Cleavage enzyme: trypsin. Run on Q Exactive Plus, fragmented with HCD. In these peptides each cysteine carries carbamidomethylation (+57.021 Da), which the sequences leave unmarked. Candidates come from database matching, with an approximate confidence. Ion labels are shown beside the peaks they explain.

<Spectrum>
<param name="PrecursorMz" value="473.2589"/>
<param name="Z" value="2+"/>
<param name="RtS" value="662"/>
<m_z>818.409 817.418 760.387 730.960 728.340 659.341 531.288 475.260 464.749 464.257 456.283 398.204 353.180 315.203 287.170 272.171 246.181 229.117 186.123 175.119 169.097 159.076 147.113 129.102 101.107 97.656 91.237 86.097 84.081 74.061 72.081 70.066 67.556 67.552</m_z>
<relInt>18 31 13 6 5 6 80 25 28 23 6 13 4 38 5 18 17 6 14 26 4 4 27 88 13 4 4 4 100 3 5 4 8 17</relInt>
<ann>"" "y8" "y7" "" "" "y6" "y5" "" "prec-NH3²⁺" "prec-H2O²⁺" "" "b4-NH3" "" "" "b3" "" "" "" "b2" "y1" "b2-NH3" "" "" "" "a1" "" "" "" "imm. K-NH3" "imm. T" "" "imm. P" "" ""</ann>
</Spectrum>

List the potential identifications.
{"KGTQPSTAR": "99%"}

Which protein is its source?
Structural maintenance of chromosomes protein 4 (SMC4, Q9NTJ3), residues 4 to 12.

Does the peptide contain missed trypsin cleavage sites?
1 in total, after K1.

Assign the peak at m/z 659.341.
At m/z 659.341: y6, corresponding to the last 6 residues (QPSTAR), charge 1+.